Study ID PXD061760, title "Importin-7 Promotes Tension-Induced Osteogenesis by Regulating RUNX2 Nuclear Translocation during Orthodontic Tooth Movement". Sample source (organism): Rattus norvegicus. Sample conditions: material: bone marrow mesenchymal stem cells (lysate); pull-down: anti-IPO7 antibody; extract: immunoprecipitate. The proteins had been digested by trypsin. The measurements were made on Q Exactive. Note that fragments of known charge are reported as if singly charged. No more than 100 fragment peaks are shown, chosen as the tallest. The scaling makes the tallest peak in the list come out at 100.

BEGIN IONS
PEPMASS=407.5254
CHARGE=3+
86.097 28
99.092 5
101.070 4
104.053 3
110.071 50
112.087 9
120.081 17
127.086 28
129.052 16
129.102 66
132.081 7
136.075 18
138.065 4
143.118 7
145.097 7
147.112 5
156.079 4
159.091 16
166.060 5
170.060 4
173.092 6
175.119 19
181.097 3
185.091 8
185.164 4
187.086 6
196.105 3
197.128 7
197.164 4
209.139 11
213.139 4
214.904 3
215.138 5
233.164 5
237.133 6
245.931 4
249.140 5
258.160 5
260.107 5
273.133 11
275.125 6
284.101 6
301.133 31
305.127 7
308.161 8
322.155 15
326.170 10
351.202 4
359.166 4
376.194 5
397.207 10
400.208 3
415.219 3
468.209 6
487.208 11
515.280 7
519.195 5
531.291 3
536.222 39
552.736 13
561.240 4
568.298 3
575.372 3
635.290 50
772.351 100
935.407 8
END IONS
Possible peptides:
#1 VWYHVC[+57.0215]SNR: near certain, 99%
PTMs: carbamidomethylation on C6
Chemical formula: C54H77N17O14S
Intensity explained: 48%
Bond coverage: 7 of 8
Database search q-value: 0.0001
Taxon: Rattus norvegicus
Observed mass: 1219.554 Da
Matched peaks:
175.119: y1 +R
376.194: y3 +SN
536.222: y4 +C[+57.0215]
635.290: y5 +V
772.351: y6 +H
935.407: y7 +Y
468.209: y7++
561.240: y8++ +W
359.166: y3-NH3
519.195: y4-NH3
260.107: y4-NH3++
552.736: y8-NH3++
258.160: a2
209.139: int(HV-CO)
237.133: int(HV)
487.208: int(WYH)
110.071: imm H
112.087: imm R-NH3
136.075: imm Y
159.091: imm W